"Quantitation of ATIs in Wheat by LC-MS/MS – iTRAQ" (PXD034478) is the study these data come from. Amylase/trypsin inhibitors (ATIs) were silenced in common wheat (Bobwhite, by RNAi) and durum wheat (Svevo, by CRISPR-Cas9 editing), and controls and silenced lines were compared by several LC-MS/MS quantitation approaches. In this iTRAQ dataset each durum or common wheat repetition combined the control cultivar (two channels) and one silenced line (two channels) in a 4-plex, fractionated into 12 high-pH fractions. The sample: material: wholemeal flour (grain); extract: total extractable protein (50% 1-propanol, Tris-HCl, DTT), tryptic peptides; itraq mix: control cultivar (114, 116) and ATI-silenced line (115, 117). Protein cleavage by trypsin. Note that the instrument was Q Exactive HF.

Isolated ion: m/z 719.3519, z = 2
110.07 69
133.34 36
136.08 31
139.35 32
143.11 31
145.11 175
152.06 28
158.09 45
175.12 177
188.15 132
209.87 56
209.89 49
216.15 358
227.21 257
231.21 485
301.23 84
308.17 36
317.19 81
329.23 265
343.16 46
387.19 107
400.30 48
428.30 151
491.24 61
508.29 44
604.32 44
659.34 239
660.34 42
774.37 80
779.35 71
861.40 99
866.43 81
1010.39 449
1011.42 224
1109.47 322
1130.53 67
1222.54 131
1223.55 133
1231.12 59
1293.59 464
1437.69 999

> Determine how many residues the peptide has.
13 residues in total.

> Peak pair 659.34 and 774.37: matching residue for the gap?
Subtraction gives 115.03, which matches the residue mass of aspartate (D) (115.03).

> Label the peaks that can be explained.
175.12	y1 +R
317.19	y3 +AA
659.34	y7
774.37	y8 +D
861.40	y9 +S
1010.39	y10 +C[Methylthio]
1109.47	y11 +V
1222.54	y12 +I
216.15	b1 +[iTRAQ4plex]-A
329.23	b2 +I
428.30	b3 +V
779.35	b6 +C[Methylthio]SD
158.09	y1-NH3
188.15	a1
301.23	a2
400.30	a3
343.16	internal AAAE
145.11	whole tag
1223.55	y12 iso1

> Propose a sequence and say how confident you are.
[iTRAQ4plex]-AIVC[Methylthio]SDAAAEAAR
Reliability: 99%